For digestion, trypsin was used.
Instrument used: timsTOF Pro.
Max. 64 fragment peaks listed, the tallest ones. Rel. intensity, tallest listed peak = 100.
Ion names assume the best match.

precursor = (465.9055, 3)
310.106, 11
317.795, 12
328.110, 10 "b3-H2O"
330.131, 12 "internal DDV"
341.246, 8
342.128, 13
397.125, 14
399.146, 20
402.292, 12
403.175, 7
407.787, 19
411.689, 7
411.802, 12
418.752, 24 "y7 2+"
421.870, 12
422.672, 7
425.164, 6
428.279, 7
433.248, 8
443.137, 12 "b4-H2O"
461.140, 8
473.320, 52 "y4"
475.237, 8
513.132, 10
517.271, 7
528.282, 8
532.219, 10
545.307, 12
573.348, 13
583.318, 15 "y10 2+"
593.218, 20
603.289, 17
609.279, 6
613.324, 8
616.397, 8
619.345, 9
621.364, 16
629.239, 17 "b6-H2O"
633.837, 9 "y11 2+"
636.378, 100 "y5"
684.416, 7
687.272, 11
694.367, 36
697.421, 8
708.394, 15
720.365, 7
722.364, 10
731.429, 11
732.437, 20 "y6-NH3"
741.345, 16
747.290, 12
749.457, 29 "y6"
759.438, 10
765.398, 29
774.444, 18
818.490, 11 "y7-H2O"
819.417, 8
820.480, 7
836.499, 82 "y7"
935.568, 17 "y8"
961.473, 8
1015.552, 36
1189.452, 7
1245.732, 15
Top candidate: ETDDVSIYAVRK
Match probability: 99%
Other candidates: none close
Formula: C60H98N16O22
Theoretical neutral mass: 1394.7042 Da
Explained intensity: 40%
Cleavages seen: 7 of 11
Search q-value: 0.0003